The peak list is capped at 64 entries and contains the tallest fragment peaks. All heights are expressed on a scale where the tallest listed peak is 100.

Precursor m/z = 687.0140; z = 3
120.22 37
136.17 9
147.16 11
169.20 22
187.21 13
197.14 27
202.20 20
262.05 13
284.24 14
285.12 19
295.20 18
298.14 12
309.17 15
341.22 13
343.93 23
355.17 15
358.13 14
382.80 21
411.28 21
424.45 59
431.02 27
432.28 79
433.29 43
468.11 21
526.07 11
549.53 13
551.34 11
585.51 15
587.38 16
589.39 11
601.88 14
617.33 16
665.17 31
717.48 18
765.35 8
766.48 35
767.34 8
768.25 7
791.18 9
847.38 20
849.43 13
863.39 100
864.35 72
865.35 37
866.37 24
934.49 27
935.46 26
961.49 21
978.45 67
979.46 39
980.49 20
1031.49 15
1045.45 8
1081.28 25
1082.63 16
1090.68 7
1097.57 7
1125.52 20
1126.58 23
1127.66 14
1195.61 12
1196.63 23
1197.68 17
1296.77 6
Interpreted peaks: 147.16 is y1; 262.05 is y2; 551.34 is y5; 665.17 is y6; 766.48 is y7; 863.39 is y8; 432.28 is y8 2+; 934.49 is y9; 468.11 is y9 2+; 197.14 is b2; 617.33 is b6; 309.17 is b6 2+; 382.80 is b7 2+; 978.45 is b9; 1125.52 is b10; 1196.63 is b11; 847.38 is b8-H2O; 169.20 is a2; 298.14 is a3; 1097.57 is a10; 120.22 is imm. F; 767.34 is y7 13C; 979.46 is b9 13C; 1197.68 is b11 13C
Sequence: [+26.0157]-LGEPGHFTLFAPTNAAFDK - 0.85 / something else - 0.15
Theoretical neutral mass: 2058.0211 Da
Precursor mass error: -0.4 ppm
Share of listed intensity explained: 47%
Cleavages seen: 11 of 18
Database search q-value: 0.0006
Protein: Periostin (postnb, A0A0R4IS83)
Protein positions: 263-281
Protein's organism: Danio rerio
Measured neutral mass: 2058.020 Da
Order taken from the database: L1-G2, E3-H6, T8-L9, A15-F17

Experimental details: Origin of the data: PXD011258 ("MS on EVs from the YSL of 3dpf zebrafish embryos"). Taxonomy: Danio rerio. Conditions of this sample: material: extracellular vesicles. Proteolysis: trypsin. The instrument was LTQ Orbitrap, and the fragmentation method was HCD. Fragment m/z values are accurate only to about 0.5.